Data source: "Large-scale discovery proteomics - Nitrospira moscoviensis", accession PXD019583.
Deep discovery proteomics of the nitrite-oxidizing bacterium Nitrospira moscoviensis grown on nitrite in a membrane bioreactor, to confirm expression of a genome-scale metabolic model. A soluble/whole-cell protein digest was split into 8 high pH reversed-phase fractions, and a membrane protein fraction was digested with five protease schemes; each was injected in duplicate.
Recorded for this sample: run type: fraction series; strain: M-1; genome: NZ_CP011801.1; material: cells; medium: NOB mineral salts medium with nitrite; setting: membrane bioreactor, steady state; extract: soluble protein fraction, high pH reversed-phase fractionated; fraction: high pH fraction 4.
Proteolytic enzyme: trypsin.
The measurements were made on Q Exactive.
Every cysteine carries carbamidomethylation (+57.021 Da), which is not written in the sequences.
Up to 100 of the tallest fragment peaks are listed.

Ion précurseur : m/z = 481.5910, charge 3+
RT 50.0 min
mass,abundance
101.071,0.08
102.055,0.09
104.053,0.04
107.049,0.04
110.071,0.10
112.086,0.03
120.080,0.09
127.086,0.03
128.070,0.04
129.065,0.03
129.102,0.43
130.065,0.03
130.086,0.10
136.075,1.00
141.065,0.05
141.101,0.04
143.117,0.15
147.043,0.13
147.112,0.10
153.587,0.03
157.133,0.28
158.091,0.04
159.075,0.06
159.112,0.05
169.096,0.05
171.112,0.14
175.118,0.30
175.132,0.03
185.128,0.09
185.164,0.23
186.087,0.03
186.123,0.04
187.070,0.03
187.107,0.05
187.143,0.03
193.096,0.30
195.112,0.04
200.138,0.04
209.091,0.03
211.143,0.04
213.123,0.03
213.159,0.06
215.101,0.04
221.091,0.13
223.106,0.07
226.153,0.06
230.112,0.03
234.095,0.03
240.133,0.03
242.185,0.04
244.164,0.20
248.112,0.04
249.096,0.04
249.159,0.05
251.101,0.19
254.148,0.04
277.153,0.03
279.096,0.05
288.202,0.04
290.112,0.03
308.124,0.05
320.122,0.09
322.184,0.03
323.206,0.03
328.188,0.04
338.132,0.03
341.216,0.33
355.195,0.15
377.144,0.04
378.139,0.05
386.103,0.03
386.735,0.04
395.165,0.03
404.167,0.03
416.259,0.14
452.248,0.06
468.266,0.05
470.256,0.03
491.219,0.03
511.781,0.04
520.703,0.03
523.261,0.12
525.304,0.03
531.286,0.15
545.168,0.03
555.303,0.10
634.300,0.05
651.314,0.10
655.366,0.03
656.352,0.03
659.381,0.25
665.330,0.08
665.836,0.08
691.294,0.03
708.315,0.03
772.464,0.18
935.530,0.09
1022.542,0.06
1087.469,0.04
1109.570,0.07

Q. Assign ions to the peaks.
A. 175.118 is y1 | 288.202 is y2 | 416.259 is y3 | 531.286 is y4 | 659.381 is y5 | 772.464 is y6 | 386.735 is y6^2+ | 935.530 is y7 | 468.266 is y7^2+ | 511.781 is y8^2+ | 555.303 is y9^2+ | 171.112 is b2 | 158.091 is y1-17 | 143.117 is a2 | 290.112 is internal GYS-18 | 308.124 is internal GYS | 320.122 is internal YSS-18 | 338.132 is internal YSS | 101.071 is imm Q | 112.086 is imm R-17 | 136.075 is imm Y

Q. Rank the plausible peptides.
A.
- IGYSSYLKDQIR [very high, 99%]
Probably co-isolated: AIAVDTGYQSNFR [z=3] - 185.128 is b2 | 322.184 is y2 | 470.256 is b5 | 523.261 is y4 | 651.314 is y5 | 1087.469 is y9